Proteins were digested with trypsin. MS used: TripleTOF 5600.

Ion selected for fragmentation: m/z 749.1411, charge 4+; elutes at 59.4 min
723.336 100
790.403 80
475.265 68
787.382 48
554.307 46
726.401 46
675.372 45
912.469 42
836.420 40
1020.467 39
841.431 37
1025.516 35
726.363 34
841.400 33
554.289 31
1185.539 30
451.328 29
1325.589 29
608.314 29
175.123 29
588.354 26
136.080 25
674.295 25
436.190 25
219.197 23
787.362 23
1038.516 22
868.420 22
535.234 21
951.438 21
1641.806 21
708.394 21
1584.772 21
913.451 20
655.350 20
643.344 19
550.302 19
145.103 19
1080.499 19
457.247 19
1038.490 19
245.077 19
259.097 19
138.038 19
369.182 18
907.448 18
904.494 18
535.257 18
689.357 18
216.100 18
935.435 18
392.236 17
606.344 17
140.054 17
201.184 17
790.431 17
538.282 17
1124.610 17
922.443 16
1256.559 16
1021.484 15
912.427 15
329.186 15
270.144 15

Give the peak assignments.
y5 at 457.247, y6 +P at 554.307, y7 +T at 655.350, y8 +A at 726.401, y9 +D at 841.431, y10 +A at 912.469, y12 +VL at 1124.610, b3 +(itraq8)-STD at 608.314, b4 +D at 723.336, b5 +L at 836.420, b7 +N(deam)S at 1038.490, b8 +F at 1185.539, b12 at 1584.772, y4-NH3 at 369.182, y12-NH3^2 at 554.289, b7-H2O at 1020.467, internal-ATP at 270.144

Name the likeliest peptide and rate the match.
(itraq8)-STDDLN(deam)SFASQLVSVVLADATPAGGPR 95%

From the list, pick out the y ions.
y5, y6, y7, y8, y9, y10 and y12.